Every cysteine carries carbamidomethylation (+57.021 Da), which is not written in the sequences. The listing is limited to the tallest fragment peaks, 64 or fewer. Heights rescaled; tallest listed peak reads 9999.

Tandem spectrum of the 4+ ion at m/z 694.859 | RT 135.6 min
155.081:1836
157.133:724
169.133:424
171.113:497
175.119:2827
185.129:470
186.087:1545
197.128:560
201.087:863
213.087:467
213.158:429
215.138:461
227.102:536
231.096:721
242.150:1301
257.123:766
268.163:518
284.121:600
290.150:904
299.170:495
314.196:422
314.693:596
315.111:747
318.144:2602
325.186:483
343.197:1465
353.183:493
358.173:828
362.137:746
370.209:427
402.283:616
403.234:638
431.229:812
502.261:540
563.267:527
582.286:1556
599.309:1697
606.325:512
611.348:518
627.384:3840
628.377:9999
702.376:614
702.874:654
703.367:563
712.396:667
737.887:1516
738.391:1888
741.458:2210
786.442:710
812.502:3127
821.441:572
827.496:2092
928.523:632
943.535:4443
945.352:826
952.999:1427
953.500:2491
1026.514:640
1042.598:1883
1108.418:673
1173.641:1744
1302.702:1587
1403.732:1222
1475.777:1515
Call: AGITANAICPGYIATEMVMAIPEKVR
Confidence: 99%
Mods: only the fixed ones | Calculated monoisotopic mass: 2775.4122 Da | Matched intensity: 77% | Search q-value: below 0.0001 | Protein match: Acetoacetyl-CoA reductase (phbB, Q5LXA9) | Position in protein: 168-193 | Protein's organism: Ruegeria pomeroyi | Order not shown by the fragments: A1-I3, A5-A7, P10-G11, Y12-I13, P22-E23, K24-V25
Fragment assignments:
155.081 PG internal
157.133 AI-CO internal
171.113 GI internal
175.119 y1+
185.129 AI internal
186.087 AN internal
197.128 IT-H2O internal
213.087 TE-H2O internal
215.138 IT internal
227.102 PE internal
231.096 TE internal
242.150 b3+
257.123 ANA internal
299.170 NAI internal
314.693 y5++
315.111 CPG internal
318.144 PGY internal
325.186 b4-H2O+
343.197 b4+
358.173 TANA internal
362.137 TEM internal
370.209 ANAI internal
402.283 y3+
431.229 PGYI internal
582.286 b7-NH3+
599.309 b7+
611.348 y5-NH3+
628.377 y5+
702.376 y12++
702.874 y12++ isotope
712.396 b8+
737.887 y13++
738.391 y13++ isotope
741.458 y6+
812.502 y7+
943.535 y8+
952.999 y17++
953.500 y17++ isotope
1026.514 b11+
1042.598 y9+
1173.641 y10+
1302.702 y11+
1403.732 y12+

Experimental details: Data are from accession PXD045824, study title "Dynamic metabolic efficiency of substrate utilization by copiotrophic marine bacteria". The study's record names Alteromonas macleodii and Ruegeria pomeroyi DSS-3. Sample details: strain: DSS-3; material: cells; medium: acetate. Proteins were cut into peptides with trypsin. MS/MS acquired on Orbitrap Fusion.